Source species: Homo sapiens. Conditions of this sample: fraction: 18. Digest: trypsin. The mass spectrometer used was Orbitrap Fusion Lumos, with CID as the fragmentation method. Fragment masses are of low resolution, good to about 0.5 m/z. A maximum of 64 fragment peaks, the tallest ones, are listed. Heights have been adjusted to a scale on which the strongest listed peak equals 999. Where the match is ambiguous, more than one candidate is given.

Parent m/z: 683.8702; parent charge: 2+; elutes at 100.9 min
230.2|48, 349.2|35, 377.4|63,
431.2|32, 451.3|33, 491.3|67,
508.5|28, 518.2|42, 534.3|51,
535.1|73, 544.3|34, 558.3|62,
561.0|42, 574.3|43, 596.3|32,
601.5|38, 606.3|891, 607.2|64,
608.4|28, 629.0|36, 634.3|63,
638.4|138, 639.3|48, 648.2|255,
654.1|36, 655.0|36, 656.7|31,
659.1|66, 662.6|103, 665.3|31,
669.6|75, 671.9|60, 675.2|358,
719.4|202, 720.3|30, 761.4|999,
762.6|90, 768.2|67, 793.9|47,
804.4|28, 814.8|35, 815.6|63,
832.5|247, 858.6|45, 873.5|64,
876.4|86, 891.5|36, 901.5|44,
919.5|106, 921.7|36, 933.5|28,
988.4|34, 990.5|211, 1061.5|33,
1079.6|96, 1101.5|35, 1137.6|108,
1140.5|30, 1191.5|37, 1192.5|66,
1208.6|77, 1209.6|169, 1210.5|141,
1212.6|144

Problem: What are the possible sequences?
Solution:
* (tmt)-FNDLISC(cam)IR	99%

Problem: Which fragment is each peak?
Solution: a1 (349.2) | b1 (377.4) | y3-NH3 (431.2) | b2 (491.3) | y4-NH3 (518.2) | b3 (606.3) | b3 isotope (607.2) | y5 (648.2) | parent-H2O++ (675.2) | b4 (719.4) | b4 isotope (720.3) | y6 (761.4) | y6 isotope (762.6) | b5 (832.5) | y7 (876.4) | a6 (891.5) | b6-H2O (901.5) | b6 (919.5) | y8 (990.5) | b7-H2O (1061.5) | b7 (1079.6) | b8 (1192.5)

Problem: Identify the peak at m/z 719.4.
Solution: m/z 719.4 is due to b4, that is, the first 4 residues (FNDL), charge 1+.

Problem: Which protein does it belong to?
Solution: SLIT-ROBO Rho GTPase-activating protein 1 (SRGAP1, Q7Z6B7), residues 597 to 605.